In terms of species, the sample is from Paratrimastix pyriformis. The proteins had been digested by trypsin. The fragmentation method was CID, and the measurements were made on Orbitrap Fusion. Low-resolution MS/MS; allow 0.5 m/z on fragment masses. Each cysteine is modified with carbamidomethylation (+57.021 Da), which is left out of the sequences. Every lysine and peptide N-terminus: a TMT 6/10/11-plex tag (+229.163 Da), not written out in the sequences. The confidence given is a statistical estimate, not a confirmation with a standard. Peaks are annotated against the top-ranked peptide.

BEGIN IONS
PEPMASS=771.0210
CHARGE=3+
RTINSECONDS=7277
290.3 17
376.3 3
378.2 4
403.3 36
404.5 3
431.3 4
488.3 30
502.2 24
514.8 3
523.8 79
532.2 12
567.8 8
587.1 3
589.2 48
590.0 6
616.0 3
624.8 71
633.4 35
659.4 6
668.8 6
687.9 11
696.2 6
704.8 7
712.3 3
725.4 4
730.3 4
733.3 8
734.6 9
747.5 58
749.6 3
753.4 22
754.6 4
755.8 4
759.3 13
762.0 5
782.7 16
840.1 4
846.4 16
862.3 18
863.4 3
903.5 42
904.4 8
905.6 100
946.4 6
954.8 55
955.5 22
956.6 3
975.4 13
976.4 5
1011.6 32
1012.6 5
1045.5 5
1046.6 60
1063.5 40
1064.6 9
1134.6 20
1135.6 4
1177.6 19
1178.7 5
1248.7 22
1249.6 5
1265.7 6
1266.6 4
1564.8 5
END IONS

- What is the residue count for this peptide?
  18 residues.

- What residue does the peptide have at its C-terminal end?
  Arginine, R.

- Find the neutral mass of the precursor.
  That works out to 2310.041 Da: (m/z − 1.00728) × 3.

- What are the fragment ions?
  y2 +DR = 290.3; y3 +L = 403.3; y4 +V = 502.2; y5 +M = 633.4; y6 +N = 747.5; y7 +V = 846.4; y8 +G = 903.5; y9 +C = 1063.5; y9^2 = 532.2; y10 +A = 1134.6; y10^2 = 567.8; y11 +M = 1265.7; y12^2 +A = 668.8; y13^2 +L = 725.4; b5 = 862.3; b6^2 +L = 488.3; b7 +A = 1046.6; b8 +M = 1177.6; b9 +A = 1248.7; b9^2 = 624.8; b10^2 +C = 704.8; b11^2 +G = 733.3; b13^2 +VN = 840.1; b14^2 +M = 905.6; b15^2 +V = 954.8; b16^2 +L = 1011.6; y9-H2O = 1045.5; y14^2 or b12^2 = 782.7; b6 or y17-H2O^2 = 975.4; y3 M+1 = 404.5; b5 M+1 = 863.4; y8 M+1 = 904.4; y9 M+1 = 1064.6; y10 M+1 = 1135.6; b8 M+1 = 1178.7; b9 M+1 = 1249.6; y11 M+1 = 1266.6

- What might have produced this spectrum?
  NNECDLAMACGVNMVLDR
Reliability: 99%
Other candidates: none